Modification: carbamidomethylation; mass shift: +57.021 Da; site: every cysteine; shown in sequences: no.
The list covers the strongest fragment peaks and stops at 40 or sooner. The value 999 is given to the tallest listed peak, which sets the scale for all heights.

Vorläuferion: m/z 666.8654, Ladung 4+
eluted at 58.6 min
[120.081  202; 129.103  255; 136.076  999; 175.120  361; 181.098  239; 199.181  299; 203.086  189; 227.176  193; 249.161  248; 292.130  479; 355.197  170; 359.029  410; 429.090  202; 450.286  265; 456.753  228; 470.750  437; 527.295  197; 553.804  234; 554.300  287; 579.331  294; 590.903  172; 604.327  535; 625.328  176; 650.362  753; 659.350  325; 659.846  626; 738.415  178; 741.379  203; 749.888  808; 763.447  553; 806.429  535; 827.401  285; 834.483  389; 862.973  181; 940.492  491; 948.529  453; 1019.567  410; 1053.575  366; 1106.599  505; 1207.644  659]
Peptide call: PEKAQAMALLLYQTSANALAEFKR - secure, 99%
Calculated mass: 2663.4105 Da
Error: +8.2 ppm
Share of listed intensity explained: 87%
Cleavages seen: 17 of 23
Source protein: Protein FAM43A (FAM43A, Q8N2R8)
Protein's organism: Homo sapiens
Measured neutral mass: 2663.432 Da
Residues whose order the peaks leave open: P1-K3, A4-Q5, M7-A8, Y12-Q13, F22-K23
Identified fragments: {"Imm-F": 120.08, "Imm-Y": 136.08, "y1": 175.12, "int(LL-CO)": 199.18, "int(AM)": 203.09, "int(LL)": 227.18, "int(YQ)": 292.13, "b3": 355.20, "y3": 450.29, "b9(2+)": 470.75, "b10(2+)": 527.30, "y10(2+)": 553.80, "b5": 554.30, "y4": 579.33, "y11(2+)": 604.33, "b6": 625.33, "y5": 650.36, "y12-H2O(2+)": 659.35, "y12-NH3(2+)": 659.85, "y13-NH3(2+)": 741.38, "y13(2+)": 749.89, "y6": 763.45, "y14(2+)": 806.43, "b8": 827.40, "y7": 834.48, "y15(2+)": 862.97, "b9": 940.49, "y8": 948.53, "y9": 1019.57, "b10": 1053.58, "y10": 1106.60, "y11": 1207.64}

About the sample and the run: The biological material was derived from Homo sapiens. The protease here was trypsin. Fragmentation method: HCD.